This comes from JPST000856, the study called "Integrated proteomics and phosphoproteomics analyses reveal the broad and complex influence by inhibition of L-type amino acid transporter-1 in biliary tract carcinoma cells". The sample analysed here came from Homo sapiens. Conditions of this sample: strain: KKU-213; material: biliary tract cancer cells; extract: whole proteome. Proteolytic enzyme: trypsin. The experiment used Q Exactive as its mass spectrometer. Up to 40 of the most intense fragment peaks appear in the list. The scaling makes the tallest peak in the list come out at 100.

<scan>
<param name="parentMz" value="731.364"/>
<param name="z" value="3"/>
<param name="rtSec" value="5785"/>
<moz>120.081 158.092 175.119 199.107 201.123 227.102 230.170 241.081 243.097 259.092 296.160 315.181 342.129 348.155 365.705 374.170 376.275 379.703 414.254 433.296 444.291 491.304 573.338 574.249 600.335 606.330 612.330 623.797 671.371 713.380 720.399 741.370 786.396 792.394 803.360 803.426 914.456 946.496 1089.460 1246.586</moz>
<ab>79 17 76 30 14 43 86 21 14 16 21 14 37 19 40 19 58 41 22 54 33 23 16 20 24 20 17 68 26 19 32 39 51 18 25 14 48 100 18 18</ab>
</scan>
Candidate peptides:
- [TMT6plex]-ERNEFPEDPEFEAVVR: fairly high
Elemental formula: C94[13C]4H147N24[15N]O32
Share of listed intensity explained: 60%
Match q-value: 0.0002
Source protein: Phosphatidylinositol 4-kinase type 2-alpha (PI4K2A, Q9BTU6)
Location: 100-115
Species: Homo sapiens
Residues the ladder does not order: E1-N3, F5-D8, P9-E10, A13-V15
Peak identities:
m/z 175.119: y1
m/z 444.291: y4
m/z 573.338: y5
m/z 720.399: y6
m/z 946.496: y8
m/z 315.181: b3++
m/z 379.703: b4++
m/z 1246.586: b8
m/z 623.797: b8++
m/z 158.092: y1-NH3
m/z 612.330: b3-NH3
m/z 741.370: b4-NH3
m/z 199.107: internal-PE-CO
m/z 227.102: internal-PE
m/z 342.129: internal-PED
m/z 348.155: internal-FEA
m/z 374.170: internal-EFP
m/z 574.249: internal-PEFEA
m/z 120.081: immonium F
m/z 230.170: tag ion